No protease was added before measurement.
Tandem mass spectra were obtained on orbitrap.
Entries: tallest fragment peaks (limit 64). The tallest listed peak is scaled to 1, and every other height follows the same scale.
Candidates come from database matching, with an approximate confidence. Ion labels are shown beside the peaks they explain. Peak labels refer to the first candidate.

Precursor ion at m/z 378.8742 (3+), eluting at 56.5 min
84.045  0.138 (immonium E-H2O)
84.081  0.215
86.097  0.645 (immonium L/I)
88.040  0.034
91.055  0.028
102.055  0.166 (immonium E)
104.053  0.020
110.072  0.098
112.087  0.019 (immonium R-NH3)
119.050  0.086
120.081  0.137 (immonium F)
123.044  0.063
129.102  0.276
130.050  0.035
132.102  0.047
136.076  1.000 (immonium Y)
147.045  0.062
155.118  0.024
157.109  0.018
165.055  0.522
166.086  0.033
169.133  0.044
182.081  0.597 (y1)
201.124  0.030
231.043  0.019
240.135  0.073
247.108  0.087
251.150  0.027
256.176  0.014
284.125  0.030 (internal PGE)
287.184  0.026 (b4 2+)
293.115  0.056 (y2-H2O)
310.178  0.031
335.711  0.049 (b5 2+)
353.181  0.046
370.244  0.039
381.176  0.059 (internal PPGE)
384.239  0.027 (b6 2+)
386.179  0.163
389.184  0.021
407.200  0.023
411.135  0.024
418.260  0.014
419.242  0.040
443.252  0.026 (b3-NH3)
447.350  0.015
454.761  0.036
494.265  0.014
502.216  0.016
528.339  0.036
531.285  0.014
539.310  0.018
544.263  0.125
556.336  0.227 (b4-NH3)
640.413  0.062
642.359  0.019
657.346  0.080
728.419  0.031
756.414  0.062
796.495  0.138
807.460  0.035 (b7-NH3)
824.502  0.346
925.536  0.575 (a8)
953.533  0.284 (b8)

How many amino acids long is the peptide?
Peptide length = 9 residues.

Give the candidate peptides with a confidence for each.
* RFRLPPGEY (99%)

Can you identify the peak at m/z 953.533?
Assignment for m/z 953.533: b8, i.e. the first 8 residues (RFRLPPGE), charge 1+.

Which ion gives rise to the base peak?
The ion immonium Y accounts for m/z 136.076: the immonium ion of tyrosine.

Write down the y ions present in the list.
y1.